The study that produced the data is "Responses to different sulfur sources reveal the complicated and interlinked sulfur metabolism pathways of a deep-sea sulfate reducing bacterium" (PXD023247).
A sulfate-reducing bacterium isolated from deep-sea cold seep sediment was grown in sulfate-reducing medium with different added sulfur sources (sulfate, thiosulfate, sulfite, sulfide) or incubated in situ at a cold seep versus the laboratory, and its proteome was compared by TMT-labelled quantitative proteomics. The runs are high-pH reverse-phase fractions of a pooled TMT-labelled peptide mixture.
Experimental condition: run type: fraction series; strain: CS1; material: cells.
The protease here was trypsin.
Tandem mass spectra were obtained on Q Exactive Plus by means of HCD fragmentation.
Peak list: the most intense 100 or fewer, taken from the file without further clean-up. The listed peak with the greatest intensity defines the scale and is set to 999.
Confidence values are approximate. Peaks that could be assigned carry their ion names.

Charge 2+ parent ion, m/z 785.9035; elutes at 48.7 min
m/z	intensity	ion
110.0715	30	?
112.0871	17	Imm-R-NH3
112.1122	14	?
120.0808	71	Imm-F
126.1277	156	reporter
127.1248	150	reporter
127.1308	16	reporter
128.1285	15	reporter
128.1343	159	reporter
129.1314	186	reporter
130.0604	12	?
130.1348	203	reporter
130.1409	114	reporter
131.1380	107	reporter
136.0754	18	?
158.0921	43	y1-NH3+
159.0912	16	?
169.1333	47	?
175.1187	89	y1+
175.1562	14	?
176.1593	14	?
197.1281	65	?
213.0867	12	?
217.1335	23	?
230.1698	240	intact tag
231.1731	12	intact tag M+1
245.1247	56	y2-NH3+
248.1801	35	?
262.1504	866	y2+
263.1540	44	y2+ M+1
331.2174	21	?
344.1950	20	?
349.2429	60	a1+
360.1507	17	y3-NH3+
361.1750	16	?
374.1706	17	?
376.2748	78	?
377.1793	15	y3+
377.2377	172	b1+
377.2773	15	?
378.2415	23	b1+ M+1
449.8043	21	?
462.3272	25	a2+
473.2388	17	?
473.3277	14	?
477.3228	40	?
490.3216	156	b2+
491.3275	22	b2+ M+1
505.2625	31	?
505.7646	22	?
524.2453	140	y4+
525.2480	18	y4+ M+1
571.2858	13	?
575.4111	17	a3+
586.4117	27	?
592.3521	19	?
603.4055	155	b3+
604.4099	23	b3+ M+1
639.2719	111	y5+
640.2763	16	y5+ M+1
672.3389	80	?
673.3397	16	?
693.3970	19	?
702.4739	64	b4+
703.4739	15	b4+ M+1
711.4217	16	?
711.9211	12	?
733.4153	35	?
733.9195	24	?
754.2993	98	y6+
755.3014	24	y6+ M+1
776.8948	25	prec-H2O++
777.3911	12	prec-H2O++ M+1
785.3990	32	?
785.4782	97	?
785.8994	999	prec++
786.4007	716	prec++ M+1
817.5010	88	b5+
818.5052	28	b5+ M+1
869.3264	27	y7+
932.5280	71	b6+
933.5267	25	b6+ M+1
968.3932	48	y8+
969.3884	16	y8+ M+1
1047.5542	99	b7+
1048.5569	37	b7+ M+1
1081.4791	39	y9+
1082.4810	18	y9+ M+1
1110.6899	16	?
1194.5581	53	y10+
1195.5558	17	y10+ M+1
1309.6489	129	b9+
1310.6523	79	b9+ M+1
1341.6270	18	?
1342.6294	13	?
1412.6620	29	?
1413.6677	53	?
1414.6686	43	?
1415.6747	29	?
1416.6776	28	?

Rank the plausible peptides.
[TMT6plex]-FLIVDDDFDSR
Match probability: 0.99

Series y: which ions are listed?
y1, y2, y3, y4, y5, y6, y7, y8, y9 and y10.

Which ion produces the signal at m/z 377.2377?
m/z 377.2377 is labelled b1+, which refers to the first residue (F), charge 1+.

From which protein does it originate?
Response regulator (DQK91_12700, A0A6P1ZI66), residues 3 to 13.